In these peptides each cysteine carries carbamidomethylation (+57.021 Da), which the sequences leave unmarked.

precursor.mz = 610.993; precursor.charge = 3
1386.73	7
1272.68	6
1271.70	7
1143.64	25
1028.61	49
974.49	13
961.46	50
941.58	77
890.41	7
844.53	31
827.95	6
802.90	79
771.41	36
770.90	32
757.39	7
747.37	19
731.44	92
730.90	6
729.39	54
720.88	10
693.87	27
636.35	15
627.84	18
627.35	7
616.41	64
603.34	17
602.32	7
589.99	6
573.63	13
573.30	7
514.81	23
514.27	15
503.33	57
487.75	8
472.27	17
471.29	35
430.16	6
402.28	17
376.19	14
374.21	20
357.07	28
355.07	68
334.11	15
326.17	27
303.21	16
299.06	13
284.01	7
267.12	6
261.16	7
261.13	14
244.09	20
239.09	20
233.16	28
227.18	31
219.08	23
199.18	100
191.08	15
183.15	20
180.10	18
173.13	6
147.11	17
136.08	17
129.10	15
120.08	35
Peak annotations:
- 147.11: y1
- 303.21: y2
- 402.28: y3
- 503.33: y4
- 616.41: y5
- 731.44: y6
- 844.53: y7
- 941.58: y8
- 471.29: y8(2+)
- 1028.61: y9
- 514.81: y9(2+)
- 1143.64: y10
- 1271.70: y11
- 636.35: y11(2+)
- 1386.73: y12
- 693.87: y12(2+)
- 729.39: y13(2+)
- 802.90: y14(2+)
- 573.30: y15(3+)
- 227.18: b2
- 374.21: b3
- 129.10: y1-H2O
- 627.35: y11-H2O(2+)
- 627.84: y11-NH3(2+)
- 720.88: y13-NH3(2+)
- 770.90: y14-CH4SO(2+)
- 199.18: a2
- 191.08: M(+15.99)A-CO internal
- 219.08: M(+15.99)A internal
- 244.09: DQ internal
- 261.13: LM(+15.99) internal
- 326.17: PLD internal
- 334.11: M(+15.99)AD internal
- 430.16: ADQD internal
- 573.63: y15(3+) iso1
- 771.41: y14-CH4SO(2+) iso1
Possible identities:
1. LLM(+15.99)ADQDSPLDLTVRK	confident
Formula: C78H135N21O27S | Theoretical neutral mass: 1829.9557 Da | Share of listed intensity explained: 70% | Backbone bonds with an ion: 15 of 15 | From protein: Ligand-dependent corepressor (LCOR, Q96JN0) | Measured neutral mass: 1829.957 Da

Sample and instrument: The sample material stems from Homo sapiens. Cleavage enzyme: trypsin. Frag. method: HCD.